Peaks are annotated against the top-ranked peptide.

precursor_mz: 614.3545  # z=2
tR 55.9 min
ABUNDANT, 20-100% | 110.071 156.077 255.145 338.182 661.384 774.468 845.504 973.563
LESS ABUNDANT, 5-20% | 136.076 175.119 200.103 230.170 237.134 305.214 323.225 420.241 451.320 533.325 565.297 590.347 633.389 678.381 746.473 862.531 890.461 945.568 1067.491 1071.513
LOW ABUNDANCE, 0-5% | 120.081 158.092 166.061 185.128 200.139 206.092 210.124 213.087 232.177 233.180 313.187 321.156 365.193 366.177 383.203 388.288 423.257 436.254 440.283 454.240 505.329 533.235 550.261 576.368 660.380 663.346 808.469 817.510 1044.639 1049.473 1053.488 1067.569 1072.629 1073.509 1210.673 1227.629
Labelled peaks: imm. H at 110.071 | y1 at 156.077 | int. AI at 185.128 | int. AQ at 200.103 | y2-H2O at 237.134 | y2 at 255.145 | cleaved tag at 305.214 | int. IAQ at 313.187 | y3-H2O at 365.193 | y3-NH3 at 366.177 | y3 at 383.203 | b1 at 420.241 | y4 at 454.240 | a2 at 505.329 | b2 at 533.325 | b3 at 590.347 | a4 at 633.389 | b4 at 661.384 | a5 at 746.473 | b5 at 774.468 | y8 at 808.469 | a6 at 817.510 | b6 at 845.504 | a7 at 945.568 | b7 at 973.563 | a8 at 1044.639 | b8 at 1072.629
Ranked matches:
  [+304.2071]-DIGAIAQVH, 0.99
Formula: C48[13C]7H91N13[15N]2O16; Theoretical neutral mass: 1226.6944 Da; Intensity explained: 73%; Cleavages seen: 8 of 8; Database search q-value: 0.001; From protein: Dihydropyrimidinase-related protein 2 (Dpysl2, P47942); Residues: 190-198; Organism: Rattus norvegicus

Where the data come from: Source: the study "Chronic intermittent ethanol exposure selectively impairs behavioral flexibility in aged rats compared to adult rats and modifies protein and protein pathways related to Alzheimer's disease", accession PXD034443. Organism: Rattus norvegicus. Recorded for this sample: material: hippocampus; time: young adult (8 weeks old at start); tmt mix: ethanol gavage and water gavage rats; fraction: 22. Enzyme: trypsin. The spectra were recorded on Q Exactive HF.